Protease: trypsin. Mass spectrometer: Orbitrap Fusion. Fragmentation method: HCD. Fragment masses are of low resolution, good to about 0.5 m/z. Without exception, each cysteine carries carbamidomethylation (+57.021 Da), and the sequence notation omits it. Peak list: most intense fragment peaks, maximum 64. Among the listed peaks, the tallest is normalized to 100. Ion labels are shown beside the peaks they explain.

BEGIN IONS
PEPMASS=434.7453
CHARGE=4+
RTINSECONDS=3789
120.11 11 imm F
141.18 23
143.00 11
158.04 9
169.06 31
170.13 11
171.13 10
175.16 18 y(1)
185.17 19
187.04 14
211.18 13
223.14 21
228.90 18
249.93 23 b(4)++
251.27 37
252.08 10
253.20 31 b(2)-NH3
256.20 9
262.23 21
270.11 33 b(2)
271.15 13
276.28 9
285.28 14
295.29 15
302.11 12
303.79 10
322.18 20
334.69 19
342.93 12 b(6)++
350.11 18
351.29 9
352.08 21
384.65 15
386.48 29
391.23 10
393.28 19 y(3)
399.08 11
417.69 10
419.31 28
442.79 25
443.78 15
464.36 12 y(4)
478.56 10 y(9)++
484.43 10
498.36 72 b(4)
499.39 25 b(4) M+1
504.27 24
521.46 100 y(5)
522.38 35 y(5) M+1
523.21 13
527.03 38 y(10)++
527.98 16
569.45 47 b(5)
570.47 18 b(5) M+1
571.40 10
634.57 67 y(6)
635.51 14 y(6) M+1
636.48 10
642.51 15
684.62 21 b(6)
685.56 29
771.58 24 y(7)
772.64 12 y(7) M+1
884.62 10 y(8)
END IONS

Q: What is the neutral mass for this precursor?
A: Result 1734.952 Da; calc: (m/z − 1.00728) × 4.

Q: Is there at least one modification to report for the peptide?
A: Modifications to report: none.

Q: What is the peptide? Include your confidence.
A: IRLDADPALHIGAFAR
Certainty: 0.99

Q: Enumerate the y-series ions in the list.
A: y1, y3, y4, y5, y6, y7, y8, y9 and y10.

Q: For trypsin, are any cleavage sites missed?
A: 1 in total, after R2.

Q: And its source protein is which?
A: Efflux RND transporter periplasmic adaptor subunit (KEC54_22110, A0AAX3WEE2), residues 297 to 312 (not unique: other genes encoding it, 1).

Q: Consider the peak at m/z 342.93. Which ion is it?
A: The peak at m/z 342.93 is b(6)++: the first 6 residues (IRLDAD), charge 2+.